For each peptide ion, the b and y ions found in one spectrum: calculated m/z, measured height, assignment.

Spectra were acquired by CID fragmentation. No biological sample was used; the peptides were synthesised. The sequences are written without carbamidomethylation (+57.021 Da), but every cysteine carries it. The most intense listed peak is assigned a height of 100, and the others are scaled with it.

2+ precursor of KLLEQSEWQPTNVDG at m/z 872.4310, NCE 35
  mass:290.135 | relInt:1 | ann:y3+
  mass:355.270 | relInt:1 | ann:b3+
  mass:404.178 | relInt:1 | ann:y4+
  mass:484.313 | relInt:2 | ann:b4+
  mass:505.225 | relInt:1 | ann:y5+
  mass:571.796 | relInt:1 | ann:b9++
  mass:602.278 | relInt:65 | ann:y6+
  mass:612.372 | relInt:3 | ann:b5+
  mass:620.322 | relInt:1 | ann:b10++
  mass:670.846 | relInt:1 | ann:b11++
  mass:699.404 | relInt:2 | ann:b6+
  mass:727.867 | relInt:9 | ann:b12++
  mass:730.337 | relInt:13 | ann:y7+
  mass:777.402 | relInt:69 | ann:b13++
  mass:828.446 | relInt:9 | ann:b7+
  mass:834.915 | relInt:18 | ann:b14++
  mass:916.416 | relInt:5 | ann:y8+
  mass:1014.525 | relInt:22 | ann:b8+
  mass:1045.458 | relInt:1 | ann:y9+
  mass:1132.491 | relInt:3 | ann:y10+
  mass:1142.584 | relInt:100 | ann:b9+
  mass:1239.637 | relInt:1 | ann:b10+
  mass:1260.549 | relInt:2 | ann:y11+
  mass:1340.684 | relInt:5 | ann:b11+
  mass:1389.592 | relInt:2 | ann:y12+
  mass:1454.727 | relInt:2 | ann:b12+
  mass:1502.676 | relInt:1 | ann:y13+
  mass:1615.760 | relInt:1 | ann:y14+

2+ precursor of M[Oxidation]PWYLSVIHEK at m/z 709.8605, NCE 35
  mass:245.095 | relInt:6 | ann:b2+
  mass:276.155 | relInt:8 | ann:y2+
  mass:313.187 | relInt:1 | ann:y5++
  mass:413.214 | relInt:40 | ann:y3+
  mass:413.245 | relInt:40 | ann:y7++
  mass:431.175 | relInt:21 | ann:b3+
  mass:494.777 | relInt:1 | ann:y8++
  mass:526.298 | relInt:26 | ann:y4+
  mass:572.286 | relInt:7 | ann:b9++
  mass:587.816 | relInt:72 | ann:y9++
  mass:594.238 | relInt:21 | ann:b4+
  mass:625.367 | relInt:18 | ann:y5+
  mass:636.808 | relInt:44 | ann:b10++
  mass:712.399 | relInt:7 | ann:y6+
  mass:794.354 | relInt:4 | ann:b6+
  mass:825.483 | relInt:85 | ann:y7+
  mass:893.423 | relInt:4 | ann:b7+
  mass:988.546 | relInt:100 | ann:y8+
  mass:1006.507 | relInt:12 | ann:b8+
  mass:1143.566 | relInt:12 | ann:b9+
  mass:1174.625 | relInt:38 | ann:y9+
  mass:1271.678 | relInt:9 | ann:y10+
  mass:1272.608 | relInt:7 | ann:b10+

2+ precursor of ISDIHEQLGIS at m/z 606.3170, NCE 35
  mass:201.123 | relInt:1 | ann:b2+
  mass:219.134 | relInt:2 | ann:y2+
  mass:276.155 | relInt:2 | ann:y3+
  mass:283.650 | relInt:1 | ann:b5++
  mass:316.150 | relInt:1 | ann:b3+
  mass:348.172 | relInt:1 | ann:b6++
  mass:389.239 | relInt:3 | ann:y4+
  mass:392.203 | relInt:1 | ann:y7++
  mass:412.201 | relInt:1 | ann:b7++
  mass:429.234 | relInt:1 | ann:b4+
  mass:448.745 | relInt:1 | ann:y8++
  mass:468.743 | relInt:1 | ann:b8++
  mass:497.254 | relInt:37 | ann:b9++
  mass:506.259 | relInt:1 | ann:y9++
  mass:517.298 | relInt:1 | ann:y5+
  mass:553.796 | relInt:100 | ann:b10++
  mass:566.293 | relInt:3 | ann:b5+
  mass:646.341 | relInt:1 | ann:y6+
  mass:695.336 | relInt:2 | ann:b6+
  mass:783.400 | relInt:2 | ann:y7+
  mass:823.394 | relInt:10 | ann:b7+
  mass:896.484 | relInt:1 | ann:y8+
  mass:936.479 | relInt:17 | ann:b8+
  mass:993.500 | relInt:56 | ann:b9+
  mass:1011.511 | relInt:3 | ann:y9+
  mass:1098.543 | relInt:1 | ann:y10+
  mass:1106.584 | relInt:3 | ann:b10+